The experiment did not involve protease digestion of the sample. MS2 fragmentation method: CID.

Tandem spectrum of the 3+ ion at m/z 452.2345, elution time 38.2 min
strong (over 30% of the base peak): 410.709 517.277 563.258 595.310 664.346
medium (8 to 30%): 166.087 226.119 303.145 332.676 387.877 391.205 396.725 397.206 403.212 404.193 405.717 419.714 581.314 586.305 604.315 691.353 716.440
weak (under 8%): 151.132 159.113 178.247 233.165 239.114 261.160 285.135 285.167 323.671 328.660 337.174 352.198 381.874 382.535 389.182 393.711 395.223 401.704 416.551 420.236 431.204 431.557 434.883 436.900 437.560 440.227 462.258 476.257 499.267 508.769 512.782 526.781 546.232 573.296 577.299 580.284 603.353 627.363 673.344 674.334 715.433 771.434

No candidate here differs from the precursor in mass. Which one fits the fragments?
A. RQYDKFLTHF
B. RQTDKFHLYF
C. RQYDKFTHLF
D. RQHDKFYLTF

It's A: RQYDKFLTHF. How many b and y ions match? 14 for A, 3 for B, 10 for C and 3 for D.

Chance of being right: 0.99
Labelled peaks:
  166.087 y1
  303.145 y2
  404.193 y3
  517.277 y4
  664.346 y5
  332.676 y5 2+
  396.725 y6 2+
  285.167 b2
  563.258 b4
  691.353 b5
  419.714 b6 2+
  476.257 b7 2+
  526.781 b8 2+
  595.310 b9 2+
  285.135 y2-H2O
  499.267 y4-H2O
  323.671 y5-H2O 2+
  431.204 b3-NH3
  546.232 b4-NH3
  673.344 b5-H2O
  337.174 b5-H2O 2+
  410.709 b6-H2O 2+
  586.305 b9-H2O 2+
  420.236 a3
  233.165 FL-CO internal
  239.114 TH internal
  261.160 FL internal
  352.198 LTH internal